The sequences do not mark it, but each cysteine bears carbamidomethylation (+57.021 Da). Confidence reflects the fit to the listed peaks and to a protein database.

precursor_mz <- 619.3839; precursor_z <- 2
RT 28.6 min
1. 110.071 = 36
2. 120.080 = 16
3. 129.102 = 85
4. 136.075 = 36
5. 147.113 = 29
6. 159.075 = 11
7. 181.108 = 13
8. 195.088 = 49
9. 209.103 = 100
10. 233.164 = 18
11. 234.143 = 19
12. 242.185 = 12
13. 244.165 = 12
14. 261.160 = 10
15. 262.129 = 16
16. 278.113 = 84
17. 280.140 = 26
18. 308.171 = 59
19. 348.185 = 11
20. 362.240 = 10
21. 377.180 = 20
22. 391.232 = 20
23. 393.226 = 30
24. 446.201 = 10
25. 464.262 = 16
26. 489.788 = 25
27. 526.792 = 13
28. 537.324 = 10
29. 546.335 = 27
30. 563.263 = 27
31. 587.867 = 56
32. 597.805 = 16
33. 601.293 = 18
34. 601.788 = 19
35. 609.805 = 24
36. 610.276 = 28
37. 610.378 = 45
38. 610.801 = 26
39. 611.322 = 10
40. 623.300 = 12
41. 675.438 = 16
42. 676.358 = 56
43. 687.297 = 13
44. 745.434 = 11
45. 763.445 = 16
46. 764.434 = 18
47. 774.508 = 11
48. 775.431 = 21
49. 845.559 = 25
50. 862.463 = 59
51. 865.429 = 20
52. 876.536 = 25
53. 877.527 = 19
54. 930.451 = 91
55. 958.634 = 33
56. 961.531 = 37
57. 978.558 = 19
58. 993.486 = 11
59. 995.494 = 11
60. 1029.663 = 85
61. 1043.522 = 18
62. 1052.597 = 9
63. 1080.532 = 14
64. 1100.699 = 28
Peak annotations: 209.103: b2, 129.102: y1-H2O, 1029.663: y10, 610.378: precursor-H2O++, 110.071: immonium H, 958.634: y9, 393.226: b4, 147.113: y1, 1100.699: y11, 546.335: b11++, 280.140: b3, 876.536: b9, 845.559: y8, 234.143: y2, 262.129: b3-H2O, 464.262: b5, 675.438: y6, 763.445: b8, 181.108: a2, 774.508: y7, 745.434: b8-H2O, 537.324: b11-H2O++, 362.240: y3
Top hit: HAALAVSILKSK
How sure: very high, 99%
Measured neutral mass: 1236.753 Da

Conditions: Experimental condition: run type: standard. Ions fragmented via HCD. Sample: chemically synthesised peptides.